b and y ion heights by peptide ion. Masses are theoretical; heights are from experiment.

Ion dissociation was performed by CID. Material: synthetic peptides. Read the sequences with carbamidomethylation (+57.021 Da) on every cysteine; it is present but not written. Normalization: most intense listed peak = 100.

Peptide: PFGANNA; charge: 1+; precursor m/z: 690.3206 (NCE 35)
204.098	5	y2
245.128	16	b2
302.150	26	b3
318.141	9	y3
373.187	44	b4
389.178	14	y4
446.199	42	y5
487.230	100	b5
593.268	22	y6
601.273	78	b6

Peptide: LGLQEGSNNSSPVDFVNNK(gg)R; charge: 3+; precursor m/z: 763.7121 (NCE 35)
266.154	2	y3^2+
284.197	5	b3
323.175	1	y4^2+
372.709	6	y5^2+
412.255	15	b4
417.257	9	y2
446.243	11	y6^2+
503.757	10	y7^2+
531.300	15	y3
541.298	16	b5
553.291	3	y8^2+
598.320	7	b6
601.817	81	y9^2+
645.343	100	y4
685.352	10	b7
688.849	20	y11^2+
744.411	43	y5
745.871	68	y12^2+
799.394	12	b8
802.892	17	y13^2+
846.408	14	y14^2+
874.919	61	y15^2+
891.480	24	y6
913.437	11	b9
939.440	39	y16^2+
1000.469	8	b10
1003.470	21	y17^2+
1006.506	35	y7
1058.009	5	b19^2+
1060.012	5	y18^2+
1087.501	21	b11
1088.522	16	y19^2+
1105.575	5	y8
1184.554	2	b12
1202.628	17	y9
1283.623	5	b13
1289.660	3	y10
1398.650	10	b14
1545.718	2	b15

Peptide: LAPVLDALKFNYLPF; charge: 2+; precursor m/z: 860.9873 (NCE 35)
263.139	32	y2
376.223	7	y3
381.250	1	b4
494.334	2	b5
539.286	2	y4
591.848	1	b11^2+
609.361	4	b6
653.329	5	y5
673.379	12	b12^2+
680.398	3	b7
720.400	2	y12^2+
729.921	18	b13^2+
768.927	20	y13^2+
778.448	54	b14^2+
793.482	12	b8
800.398	4	y6
921.577	6	b9
928.493	9	y7
1041.577	2	y8
1068.645	3	b10
1112.614	2	y9
1182.688	5	b11
1227.641	2	y10
1345.751	14	b12
1458.836	100	b13

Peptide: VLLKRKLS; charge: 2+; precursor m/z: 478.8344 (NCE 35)
213.160	30	b2
219.134	4	y2
316.216	4	y5^2+
326.244	7	b3
347.229	6	y3
369.771	27	b6^2+
372.758	100	y6^2+
426.313	95	b7^2+
429.300	68	y7^2+
454.339	1	b4
503.330	18	y4
610.440	5	b5
631.425	42	y5
738.535	8	b6
744.509	74	y6
857.593	3	y7

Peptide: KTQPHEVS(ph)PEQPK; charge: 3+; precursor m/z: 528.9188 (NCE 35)
244.166	4	y2
296.664	1	b5^2+
299.663	1	y5^2+
361.185	4	b6^2+
372.224	2	y3
410.719	3	b7^2+
432.697	2	y7^2+
494.218	2	b8^2+
497.218	100	y8^2+
501.267	3	y4
565.748	3	y9^2+
592.320	2	b5
598.320	12	y5
607.266	3	b10^2+
614.274	8	y10^2+
671.295	5	b11^2+
678.303	1	y11^2+
719.822	2	b12^2+
721.363	1	b6
728.827	11	y12^2+
765.318	2	y6
864.386	1	y7

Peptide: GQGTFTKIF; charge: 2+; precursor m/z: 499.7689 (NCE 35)
166.086	41	y1
186.087	15	b2
243.109	3	b3
279.170	12	y2
344.156	7	b4
360.687	2	b7^2+
407.265	10	y3
417.229	22	b8^2+
471.258	12	y8^2+
491.225	85	b5
508.313	9	y4
592.273	3	b6
655.381	19	y5
720.367	19	b7
756.429	8	y6
813.451	41	y7
833.452	100	b8

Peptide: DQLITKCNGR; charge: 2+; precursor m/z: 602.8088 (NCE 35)
244.093	42	b2
346.183	5	y3
357.177	47	b3
368.182	4	y6^2+
424.724	9	y7^2+
470.261	10	b4
481.266	46	y8^2+
506.214	33	y4
545.295	83	y9^2+
571.309	42	b5
634.309	23	y5
735.357	100	y6
848.441	48	y7
859.434	3	b7
961.525	19	y8
973.477	1	b8
1030.499	2	b9

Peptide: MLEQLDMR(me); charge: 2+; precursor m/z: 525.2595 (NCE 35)
189.135	10	y1
245.132	32	b2
274.647	1	y4^2+
320.175	17	y2
374.174	20	b3
403.197	12	y6^2+
435.202	42	y3
459.739	14	y7^2+
502.233	27	b4
548.286	33	y4
615.317	18	b5
676.345	41	y5
730.344	12	b6
805.387	100	y6
861.384	6	b7
918.471	10	y7

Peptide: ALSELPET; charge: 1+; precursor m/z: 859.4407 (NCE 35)
272.160	2	b3
346.161	97	y3
401.203	20	b4
459.245	13	y4
514.287	100	b5
588.288	3	y5
611.340	8	b6
675.320	9	y6
740.383	37	b7

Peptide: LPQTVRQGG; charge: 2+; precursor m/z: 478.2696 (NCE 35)
211.144	4	b2
261.119	1	y3
339.203	2	b3
373.201	5	y7^2+
412.243	12	b7^2+
417.220	9	y4
421.728	100	y8^2+
440.250	3	b4
440.754	5	b8^2+
516.289	6	y5
539.319	2	b5
617.337	14	y6
695.420	3	b6
745.395	17	y7
842.448	4	y8

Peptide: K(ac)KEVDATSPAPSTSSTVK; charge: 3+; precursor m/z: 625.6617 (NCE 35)
214.629	1	b3^2+
246.181	1	y2
299.208	1	b2
347.229	1	y3
357.195	1	b6^2+
403.716	52	y8^2+
407.719	4	b7^2+
428.250	4	b3
434.261	9	y4
439.235	1	y9^2+
451.235	31	b8^2+
487.761	100	y10^2+
499.761	4	b9^2+
521.293	12	y5
527.319	4	b4
531.277	24	y11^2+
535.280	82	b10^2+
581.801	8	y12^2+
617.320	42	y13^2+
642.346	3	b5
674.833	1	y14^2+
677.846	3	b13^2+
709.373	4	y7
713.383	4	b6
721.362	2	b14^2+
724.367	1	y15^2+
764.878	2	b15^2+
788.889	6	y16^2+
806.425	78	y8
814.430	20	b7
815.402	12	b16^2+
864.936	6	b17^2+
877.463	7	y9
901.463	57	b8
974.515	54	y10
1061.547	3	y11
1069.552	14	b10

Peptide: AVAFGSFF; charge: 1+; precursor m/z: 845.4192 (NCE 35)
313.155	5	y2
389.218	8	b4
446.240	8	b5
457.208	5	y4
533.272	31	b6
604.277	95	y5
675.314	61	y6
680.340	100	b7

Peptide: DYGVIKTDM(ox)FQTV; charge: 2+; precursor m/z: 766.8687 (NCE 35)
219.134	2	y2
279.098	4	b2
336.119	14	b3
347.193	3	y3
435.187	24	b4
493.237	1	y8^2+
494.261	7	y4
520.242	4	b9^2+
548.271	20	b5
549.779	5	y9^2+
593.776	2	b10^2+
599.313	2	y10^2+
627.824	5	y11^2+
641.296	6	y5
657.805	24	b11^2+
676.366	12	b6
708.329	100	b12^2+
709.355	11	y12^2+
756.323	2	y6
777.414	6	b7
857.371	9	y7
892.441	6	b8
985.466	24	y8
1039.476	18	b9
1098.550	33	y9
1186.545	13	b10
1197.618	1	y10
1254.640	2	y11
1314.604	31	b11